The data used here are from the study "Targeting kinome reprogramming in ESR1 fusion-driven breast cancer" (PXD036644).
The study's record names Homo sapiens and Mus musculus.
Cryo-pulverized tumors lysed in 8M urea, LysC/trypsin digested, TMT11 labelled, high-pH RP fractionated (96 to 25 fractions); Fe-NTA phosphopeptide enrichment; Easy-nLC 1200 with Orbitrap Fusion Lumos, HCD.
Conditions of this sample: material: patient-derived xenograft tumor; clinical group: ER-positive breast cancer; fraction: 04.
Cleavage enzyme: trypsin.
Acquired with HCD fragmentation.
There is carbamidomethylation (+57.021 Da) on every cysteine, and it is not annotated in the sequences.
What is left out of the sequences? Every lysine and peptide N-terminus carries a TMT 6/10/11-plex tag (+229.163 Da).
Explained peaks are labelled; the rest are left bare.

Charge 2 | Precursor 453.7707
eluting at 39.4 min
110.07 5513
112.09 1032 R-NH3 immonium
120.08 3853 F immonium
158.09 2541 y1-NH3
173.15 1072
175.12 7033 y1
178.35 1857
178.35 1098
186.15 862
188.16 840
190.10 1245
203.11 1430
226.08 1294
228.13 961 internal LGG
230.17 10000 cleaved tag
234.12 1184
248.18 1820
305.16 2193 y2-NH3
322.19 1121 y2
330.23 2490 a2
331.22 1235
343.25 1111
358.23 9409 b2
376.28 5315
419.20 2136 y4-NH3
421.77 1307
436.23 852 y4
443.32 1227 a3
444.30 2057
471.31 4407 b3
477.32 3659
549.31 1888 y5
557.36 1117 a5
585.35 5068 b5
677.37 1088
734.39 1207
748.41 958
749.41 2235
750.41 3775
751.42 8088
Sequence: GALGGFR
Match confidence: 0.80
Other contenders: none of these [0.20]